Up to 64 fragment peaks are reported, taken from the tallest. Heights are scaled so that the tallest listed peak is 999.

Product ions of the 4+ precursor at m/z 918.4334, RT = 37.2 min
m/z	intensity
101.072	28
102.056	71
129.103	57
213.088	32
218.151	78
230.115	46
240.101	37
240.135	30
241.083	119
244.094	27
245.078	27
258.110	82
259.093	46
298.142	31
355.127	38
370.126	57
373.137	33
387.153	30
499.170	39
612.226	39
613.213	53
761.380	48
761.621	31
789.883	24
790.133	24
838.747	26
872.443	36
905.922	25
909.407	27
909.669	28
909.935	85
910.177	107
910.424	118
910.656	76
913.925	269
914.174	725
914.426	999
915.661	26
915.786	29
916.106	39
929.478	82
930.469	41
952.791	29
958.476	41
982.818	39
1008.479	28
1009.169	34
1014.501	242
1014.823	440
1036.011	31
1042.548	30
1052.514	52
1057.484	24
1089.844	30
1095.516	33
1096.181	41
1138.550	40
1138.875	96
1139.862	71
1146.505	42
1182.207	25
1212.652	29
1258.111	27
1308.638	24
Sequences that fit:
1) QEEENPAEETGEEKQDTQEKEGILPERAEEAK | 90%
PTMs: none
Calculated monoisotopic mass: 3669.6766 Da
Precursor error: +7.6 ppm
Matched intensity: 69%
Backbone bonds with an ion: 12 of 31
Source protein: Alpha-endosulfine (ENSA, O43768)
Position in protein: 5-36
Precursor neutral mass: 3669.704 Da
Annotation: 101.072 -> a1, 102.056 -> imm E, 129.103 -> y1-H2O, 218.151 -> y2, 230.115 -> a2, 240.101 -> b2-H2O, 241.083 -> b2-NH3, 244.094 -> internal EN, 258.110 -> b2, 259.093 -> internal EE, 298.142 -> internal PAE, 355.127 -> internal EEN-H2O, 370.126 -> b3-NH3, 373.137 -> internal EEN, 387.153 -> b3, 499.170 -> b4-NH3, 612.226 -> b5-H2O, 613.213 -> b5-NH3, 838.747 -> y22^3, 872.443 -> y23^3, 913.925 -> precursor-H2O^4, 914.174 -> precursor-NH3^4, 914.426 -> precursor-NH3^4 13C, 929.478 -> y8, 958.476 -> y25^3, 1014.501 -> y27^3, 1036.011 -> y18^2, 1042.548 -> y9, 1052.514 -> y28^3, 1095.516 -> y29^3, 1138.550 -> y30^3, 1138.875 -> y30^3 13C, 1212.652 -> y11

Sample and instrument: Derived from Homo sapiens. Experimental condition: extract: whole proteome; method: triplex SILAC (light/medium/heavy), basic reversed-phase fractionation, Q Exactive; silac mix: light DMSO, medium lenalidomide 1 uM, heavy lenalidomide 10 uM; fraction: A. Proteolytic enzyme: trypsin. Ion dissociation was performed by HCD.